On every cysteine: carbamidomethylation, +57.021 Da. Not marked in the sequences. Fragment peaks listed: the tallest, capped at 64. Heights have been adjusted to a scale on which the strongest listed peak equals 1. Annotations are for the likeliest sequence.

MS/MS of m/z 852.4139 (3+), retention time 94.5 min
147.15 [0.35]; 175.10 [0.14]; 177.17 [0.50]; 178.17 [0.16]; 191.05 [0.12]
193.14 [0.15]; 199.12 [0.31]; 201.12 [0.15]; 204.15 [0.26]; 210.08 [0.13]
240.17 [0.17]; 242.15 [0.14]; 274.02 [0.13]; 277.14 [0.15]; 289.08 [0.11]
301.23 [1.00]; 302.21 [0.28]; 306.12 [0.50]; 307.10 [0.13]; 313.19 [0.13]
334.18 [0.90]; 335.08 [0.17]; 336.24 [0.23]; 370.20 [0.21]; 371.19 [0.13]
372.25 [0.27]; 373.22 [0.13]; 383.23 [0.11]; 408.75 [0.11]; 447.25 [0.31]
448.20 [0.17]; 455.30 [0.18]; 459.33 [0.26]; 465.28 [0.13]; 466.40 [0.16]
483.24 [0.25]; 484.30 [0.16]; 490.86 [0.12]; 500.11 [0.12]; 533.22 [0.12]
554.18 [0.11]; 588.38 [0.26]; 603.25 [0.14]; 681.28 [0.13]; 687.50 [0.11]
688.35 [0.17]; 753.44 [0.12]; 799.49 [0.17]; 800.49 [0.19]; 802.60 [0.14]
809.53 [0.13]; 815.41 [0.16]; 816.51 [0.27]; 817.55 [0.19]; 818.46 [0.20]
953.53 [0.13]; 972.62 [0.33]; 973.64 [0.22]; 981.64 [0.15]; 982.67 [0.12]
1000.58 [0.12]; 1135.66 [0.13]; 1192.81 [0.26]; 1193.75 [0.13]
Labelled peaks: 147.15 y1 +K | 204.15 y2 +G | 301.23 y3 +P | 372.25 y4 +A | 459.33 y5 +S | 588.38 y6 +E | 687.50 y7 +V | 800.49 y8 +L | 972.62 y10 +GD | 1135.66 y11 +Y | 334.18 b3 +GFE | 447.25 b4 +I | 816.51 b8 | 177.17 a2 | 306.12 a3 | 973.64 y10 isotope
Ranking: {"GFEIPTNGLSEFAGYGDLVESAPGK": "very strong"}
Elemental formula: C115H171N27O39; Bond coverage: 13 of 24; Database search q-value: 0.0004; Stretches of unproven order: G1-E3, P5-G8, L9-G14, G16-D17

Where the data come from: Digest: trypsin. Note that fragmentation was by HCD. Low-resolution MS/MS; allow 0.5 m/z on fragment masses.